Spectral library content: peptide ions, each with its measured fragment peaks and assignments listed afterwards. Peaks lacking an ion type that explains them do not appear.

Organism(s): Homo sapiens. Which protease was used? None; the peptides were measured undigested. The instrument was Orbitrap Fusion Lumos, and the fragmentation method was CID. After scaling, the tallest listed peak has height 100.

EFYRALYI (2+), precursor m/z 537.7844
249.124 1 a2
277.154 2 y2-H2O
295.165 63 y2
381.700 4 b6-H2O^2
408.251 2 y3
463.232 30 b7-H2O^2
472.237 25 b7^2
479.286 1 y4
578.272 2 b4-H2O
596.281 2 b4
635.388 3 y5
649.310 6 b5-H2O
667.318 1 b5
762.393 100 b6-H2O
780.404 42 b6
798.451 6 y6
925.458 51 b7-H2O
943.469 20 b7
Probability: 99%